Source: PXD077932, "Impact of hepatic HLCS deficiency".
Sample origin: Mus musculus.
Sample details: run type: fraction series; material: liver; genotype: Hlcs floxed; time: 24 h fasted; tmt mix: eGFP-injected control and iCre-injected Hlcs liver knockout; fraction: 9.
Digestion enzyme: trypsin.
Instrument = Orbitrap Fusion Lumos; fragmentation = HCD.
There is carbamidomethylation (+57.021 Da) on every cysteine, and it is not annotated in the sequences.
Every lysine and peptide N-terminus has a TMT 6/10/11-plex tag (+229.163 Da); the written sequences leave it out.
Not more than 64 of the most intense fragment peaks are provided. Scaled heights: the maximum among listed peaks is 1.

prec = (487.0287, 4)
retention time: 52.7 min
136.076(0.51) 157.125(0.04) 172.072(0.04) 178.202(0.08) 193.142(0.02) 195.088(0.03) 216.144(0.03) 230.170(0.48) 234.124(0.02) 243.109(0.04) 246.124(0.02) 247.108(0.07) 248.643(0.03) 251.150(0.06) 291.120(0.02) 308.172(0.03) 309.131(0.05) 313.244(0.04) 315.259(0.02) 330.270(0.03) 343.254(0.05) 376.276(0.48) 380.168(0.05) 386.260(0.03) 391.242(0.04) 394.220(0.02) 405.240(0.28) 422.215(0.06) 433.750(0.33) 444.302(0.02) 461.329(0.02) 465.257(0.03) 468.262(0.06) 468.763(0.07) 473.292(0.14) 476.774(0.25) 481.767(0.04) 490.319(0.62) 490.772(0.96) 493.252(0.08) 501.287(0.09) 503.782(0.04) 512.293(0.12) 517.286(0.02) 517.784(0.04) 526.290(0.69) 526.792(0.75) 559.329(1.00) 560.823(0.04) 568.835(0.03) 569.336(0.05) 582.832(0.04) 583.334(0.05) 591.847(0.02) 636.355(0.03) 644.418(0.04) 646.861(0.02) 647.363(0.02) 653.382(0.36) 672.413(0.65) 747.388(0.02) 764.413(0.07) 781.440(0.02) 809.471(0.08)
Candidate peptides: {"LTDIHGNALQYNK": 0.99}
Formula: C81[13C]8H143N21[15N]2O25 | Theoretical neutral mass: 1944.0835 Da | Precursor mass error: +1.1 ppm | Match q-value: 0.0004 | Taxon: Mus musculus | Stretches of unproven order: none
Matched peaks:
136.08  Imm-Y
172.07  internal GN
195.09  internal HG
230.17  cleaved tag
243.11  internal GNA
251.15  internal IH
308.17  internal IHG
309.13  internal HGN
315.26  a1+
343.25  b1+
376.28  y1+
380.17  internal HGNA
405.24  b5++
422.22  internal IHGN
433.75  b6++
444.30  b2+
473.29  y2-NH3+
481.77  b7-H2O++
490.32  y2+
490.77  b7++
517.29  b8-H2O++
526.29  b8++
526.79  b8++ M+1
559.33  b3+
582.83  b9++
583.33  b9++ M+1
636.36  y3-NH3+
644.42  a4+
646.86  b10++
647.36  b10++ M+1
653.38  y3+
672.41  b4+
764.41  y4-NH3+
781.44  y4+
809.47  b5+